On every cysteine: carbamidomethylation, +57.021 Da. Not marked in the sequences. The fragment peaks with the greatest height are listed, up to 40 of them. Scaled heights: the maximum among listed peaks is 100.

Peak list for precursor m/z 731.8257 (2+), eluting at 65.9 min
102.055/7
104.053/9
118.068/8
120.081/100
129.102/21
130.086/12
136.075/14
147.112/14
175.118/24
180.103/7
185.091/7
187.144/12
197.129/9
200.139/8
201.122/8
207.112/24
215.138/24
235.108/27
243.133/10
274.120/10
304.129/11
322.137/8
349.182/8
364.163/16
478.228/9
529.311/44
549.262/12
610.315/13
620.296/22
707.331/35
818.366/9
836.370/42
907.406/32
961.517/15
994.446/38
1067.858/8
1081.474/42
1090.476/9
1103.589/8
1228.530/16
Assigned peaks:
175.118,y1 +R
349.182,y3 +SS
478.228,y4 +E
549.262,y5 +A
620.296,y6 +A
707.331,y7 +S
836.370,y8 +E
907.406,y9 +A
994.446,y10 +S
1081.474,y11 +S
1228.530,y12 +F
235.108,b2 +FS
818.366,y8-H2O
364.163,b3-H2O
207.112,a2
304.129,int(SFS-H2O)
322.137,int(SFS)
102.055,Imm-E
120.081,Imm-F
Assignment: FSFSSAESAAESSR
ID confidence: 99%
Could also be: none found
Mods: none; Molecular formula: C61H91N17O25; Monoisotopic mass: 1461.6372 Da; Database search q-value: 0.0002; Neutral mass: 1461.637 Da

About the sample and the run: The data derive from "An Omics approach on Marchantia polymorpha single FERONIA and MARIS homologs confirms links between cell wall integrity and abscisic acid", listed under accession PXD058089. Derived from Marchantia polymorpha. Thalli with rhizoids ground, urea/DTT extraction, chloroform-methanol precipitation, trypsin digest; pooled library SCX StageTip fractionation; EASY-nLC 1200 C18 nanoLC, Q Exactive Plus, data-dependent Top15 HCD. Conditions of this sample: run type: fraction series; material: thallus with rhizoids; pooled conditions: Tak-1, Tak-2, Mpfer-1, Mpmri-1; extract: strong cation exchange fractionation; fraction: SCX fraction 6. Proteins were subjected to digestion with trypsin. Fragmentation by HCD; spectra measured on Q Exactive Plus.